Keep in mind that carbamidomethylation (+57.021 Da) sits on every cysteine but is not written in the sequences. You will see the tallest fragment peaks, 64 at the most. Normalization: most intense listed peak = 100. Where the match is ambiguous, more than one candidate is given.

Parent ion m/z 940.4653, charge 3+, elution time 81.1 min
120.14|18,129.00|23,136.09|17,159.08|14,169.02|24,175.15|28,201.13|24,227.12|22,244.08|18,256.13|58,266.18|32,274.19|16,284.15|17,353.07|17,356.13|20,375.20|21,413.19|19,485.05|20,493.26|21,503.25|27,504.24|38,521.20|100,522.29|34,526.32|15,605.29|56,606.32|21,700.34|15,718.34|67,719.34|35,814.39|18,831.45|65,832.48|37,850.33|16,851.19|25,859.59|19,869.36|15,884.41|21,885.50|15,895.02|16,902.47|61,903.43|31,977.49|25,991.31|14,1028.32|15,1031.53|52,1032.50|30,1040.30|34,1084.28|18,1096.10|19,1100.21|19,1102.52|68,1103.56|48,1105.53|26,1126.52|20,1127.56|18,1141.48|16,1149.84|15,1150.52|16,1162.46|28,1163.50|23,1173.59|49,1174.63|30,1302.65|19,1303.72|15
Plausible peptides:
1. PASPPAPSGSQQGPEEEAAEALLTETVR [very high]
Theoretical neutral mass: 2818.3621 Da
Share of listed intensity explained: 70%
Species: Homo sapiens
Neutral mass: 2818.374 Da
Order taken from the database: P1-A2, P5-A6, P7-Q12, P14-E16
Labelled peaks: [(169.02, "b(2)+"), (175.15, "y(1)+"), (256.13, "b(3)+"), (274.19, "y(2)+"), (353.07, "b(4)+"), (375.20, "y(3)+"), (493.26, "a(6)+"), (503.25, "b(6)-H2O+"), (504.24, "y(4)+"), (521.20, "b(6)+"), (522.29, "b(6)+ isotope"), (605.29, "y(5)+"), (606.32, "y(5)+ isotope"), (700.34, "y(6)-H2O+"), (718.34, "y(6)+"), (719.34, "y(6)+ isotope"), (814.39, "y(7)-NH3+"), (831.45, "y(7)+"), (832.48, "y(7)+ isotope"), (850.33, "b(18)-H2O++"), (859.59, "b(18)++"), (895.02, "b(19)++"), (902.47, "y(8)+"), (903.43, "y(8)+ isotope"), (1031.53, "y(9)+"), (1032.50, "y(9)+ isotope"), (1102.52, "y(10)+"), (1103.56, "y(10)+ isotope"), (1105.53, "b(12)+"), (1150.52, "y(22)++"), (1162.46, "b(13)+"), (1163.50, "b(13)+ isotope"), (1173.59, "y(11)+"), (1174.63, "y(11)+ isotope"), (1302.65, "y(12)+"), (1303.72, "y(12)+ isotope")]

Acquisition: The sample is from Homo sapiens. Sample conditions: material: cerebrospinal fluid. Digested with trypsin. The fragmentation method was HCD, and the measurements were made on Orbitrap Fusion Lumos. Expect fragment mass errors of up to 0.5 m/z.